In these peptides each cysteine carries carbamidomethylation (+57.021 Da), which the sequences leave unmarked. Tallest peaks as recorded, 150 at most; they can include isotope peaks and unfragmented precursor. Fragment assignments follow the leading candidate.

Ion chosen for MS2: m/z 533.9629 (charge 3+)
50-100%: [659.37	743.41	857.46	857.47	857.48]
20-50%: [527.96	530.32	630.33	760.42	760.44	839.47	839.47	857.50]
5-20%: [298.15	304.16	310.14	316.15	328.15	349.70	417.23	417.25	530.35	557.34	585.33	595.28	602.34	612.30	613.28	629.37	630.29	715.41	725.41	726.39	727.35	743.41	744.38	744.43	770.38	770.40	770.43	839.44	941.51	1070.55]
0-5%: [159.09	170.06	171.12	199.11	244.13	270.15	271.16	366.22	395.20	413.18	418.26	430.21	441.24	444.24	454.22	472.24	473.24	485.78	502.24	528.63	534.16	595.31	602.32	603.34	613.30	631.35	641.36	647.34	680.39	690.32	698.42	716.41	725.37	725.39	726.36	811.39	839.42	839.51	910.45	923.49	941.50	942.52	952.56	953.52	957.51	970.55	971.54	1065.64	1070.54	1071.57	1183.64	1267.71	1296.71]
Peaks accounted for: 857.47 y7 | 743.41 b6 | 659.37 y5 | 527.96 precursor-H2O+++ | 630.33 b5 | 760.42 y6 | 839.47 y7-H2O | 530.32 y4 | 715.41 a6 | 417.25 y3 | 726.39 b6-NH3 | 612.30 b5-H2O | 1070.55 b9 | 304.16 y2 | 941.51 b8 | 413.18 b3-NH3 | 485.78 y8++ | 641.36 y5-H2O | 725.39 b6-H2O | 244.13 int(KD) | 716.41 a6 isotope | 430.21 b3 | 444.24 int(KDSL) | 602.32 a5 | 1296.71 b11 | 952.56 y8-H2O | 159.09 a1 | 923.49 b8-H2O | 199.11 int(PT) | 418.26 y3 isotope | 613.30 b5-H2O isotope | 970.55 y8 | 1183.64 b10 | 953.52 y8-NH3 | 1065.64 y9-H2O
Peptide: WKDSLLPTEILER, probability 0.99
Mods: none; Elemental formula: C73H118N18O22; Backbone bonds with an ion: 8 of 12; Protein: Otoferlin (D915_003628, A0A4E0S279); Protein's organism: Fasciola hepatica; Observed mass: 1598.867 Da

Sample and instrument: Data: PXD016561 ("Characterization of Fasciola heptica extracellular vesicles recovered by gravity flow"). Organism: Fasciola hepatica. Proteins were subjected to digestion with trypsin.